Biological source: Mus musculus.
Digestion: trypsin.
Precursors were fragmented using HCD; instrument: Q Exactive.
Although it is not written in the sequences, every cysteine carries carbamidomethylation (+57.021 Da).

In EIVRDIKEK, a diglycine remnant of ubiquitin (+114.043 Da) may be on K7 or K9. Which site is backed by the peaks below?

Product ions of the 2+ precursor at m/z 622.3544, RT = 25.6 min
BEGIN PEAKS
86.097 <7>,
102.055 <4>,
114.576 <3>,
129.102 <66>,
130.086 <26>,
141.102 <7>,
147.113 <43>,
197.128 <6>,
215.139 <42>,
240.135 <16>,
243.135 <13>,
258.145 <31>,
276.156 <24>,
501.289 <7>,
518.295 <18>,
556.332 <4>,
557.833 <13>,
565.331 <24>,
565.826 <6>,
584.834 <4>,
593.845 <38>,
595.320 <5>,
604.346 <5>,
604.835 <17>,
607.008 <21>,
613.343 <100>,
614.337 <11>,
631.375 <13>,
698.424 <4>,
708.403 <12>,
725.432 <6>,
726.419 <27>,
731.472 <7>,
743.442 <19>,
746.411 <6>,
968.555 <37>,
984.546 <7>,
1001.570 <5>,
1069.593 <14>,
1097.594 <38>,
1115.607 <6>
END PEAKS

The location is K7: EIVRDIK(gg)EK. When tested against y1 at 147.113, b7 at 968.555 and b8 at 1097.594, the placement at K7 holds and the placement at K9 does not.

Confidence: 99%
Peak assignments: 147.113: y1, 276.156: y2, 518.295: y3, 631.375: y4, 746.411: y5, 1001.570: y7, 501.289: y7++, 557.833: y8++, 243.135: b2, 726.419: b6, 968.555: b7, 1097.594: b8, 129.102: y1-H2O, 130.086: y1-NH3, 258.145: y2-H2O, 984.546: y7-NH3, 595.320: b5-H2O, 708.403: b6-H2O, 102.055: a1, 215.139: a2, 698.424: a6, 613.343: precursor-H2O++, 86.097: immonium L/I